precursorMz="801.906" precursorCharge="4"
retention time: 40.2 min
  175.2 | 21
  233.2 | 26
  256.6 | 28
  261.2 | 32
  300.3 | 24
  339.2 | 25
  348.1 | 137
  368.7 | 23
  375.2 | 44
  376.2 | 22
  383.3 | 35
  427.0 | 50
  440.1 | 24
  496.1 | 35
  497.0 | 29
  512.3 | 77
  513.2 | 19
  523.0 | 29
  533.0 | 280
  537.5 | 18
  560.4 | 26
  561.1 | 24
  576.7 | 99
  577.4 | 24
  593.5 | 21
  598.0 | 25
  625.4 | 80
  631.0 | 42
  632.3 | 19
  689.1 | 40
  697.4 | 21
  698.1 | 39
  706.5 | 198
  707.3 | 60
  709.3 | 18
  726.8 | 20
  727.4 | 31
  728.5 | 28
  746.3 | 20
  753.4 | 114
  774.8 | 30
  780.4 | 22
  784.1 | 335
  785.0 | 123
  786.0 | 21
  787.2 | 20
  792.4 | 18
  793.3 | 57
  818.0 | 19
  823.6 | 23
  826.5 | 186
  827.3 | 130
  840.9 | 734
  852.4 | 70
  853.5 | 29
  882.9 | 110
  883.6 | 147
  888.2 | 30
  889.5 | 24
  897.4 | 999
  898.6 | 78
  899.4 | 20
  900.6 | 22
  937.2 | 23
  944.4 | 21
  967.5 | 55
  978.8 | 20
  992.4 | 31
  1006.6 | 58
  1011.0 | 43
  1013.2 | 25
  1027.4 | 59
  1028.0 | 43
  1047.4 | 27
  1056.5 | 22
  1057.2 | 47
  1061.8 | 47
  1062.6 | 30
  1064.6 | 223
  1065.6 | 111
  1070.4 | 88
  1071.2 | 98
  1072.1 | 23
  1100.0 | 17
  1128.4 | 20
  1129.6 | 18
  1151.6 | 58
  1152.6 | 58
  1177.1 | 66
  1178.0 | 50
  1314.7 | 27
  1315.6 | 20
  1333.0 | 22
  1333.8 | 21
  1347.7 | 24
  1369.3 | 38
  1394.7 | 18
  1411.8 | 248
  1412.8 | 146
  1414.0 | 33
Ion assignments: 175.2 -> y1; 375.2 -> y3; 512.3 -> y4; 625.4 -> y5; 753.4 -> y6; 852.4 -> y7; 967.5 -> y8; 1064.6 -> y9; 533.0 -> y9(2+); 1151.6 -> y10; 576.7 -> y10(2+); 1314.7 -> y11; 706.5 -> y12(2+); 383.3 -> b3; 593.5 -> b5; 348.1 -> b6(2+); 784.1 -> b13(2+); 840.9 -> b14(2+); 897.4 -> b15(2+); 1071.2 -> b18(2+); 1177.1 -> b20(2+); 1411.8 -> y12 or y24(2+); 513.2 -> y4 isotope; 853.5 -> y7 isotope; 1065.6 -> y9 isotope; 1315.6 -> y11 isotope
Assignment: RPEIPTEQSREEN(+0.98)LIPYSPDVQIHAER
Probability: 0.50
Could also be: RPEIPTEQ(+0.98)SREENLIPYSPDVQIHAER - 0.35
The doubt is over which residue is modified.
Protein: ER membrane protein complex subunit 1 (EMC1, Q8N766)
Residues: 882-908
Organism: Homo sapiens

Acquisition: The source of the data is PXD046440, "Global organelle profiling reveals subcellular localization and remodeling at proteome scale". Species in the dataset: Homo sapiens and Human coronavirus OC43. Native immunoprecipitation of endogenously tagged proteins from HEK293 cells, on-bead tryptic digestion; reverse-phase nanoLC (EasyNano 1200) coupled to Orbitrap Fusion Lumos. Conditions of this sample: strain: HEK293; material: cells. The protease used was trypsin. The fragmentation method was HCD, and the measurements were made on Orbitrap Fusion Lumos. Fragment m/z values are accurate only to about 0.5.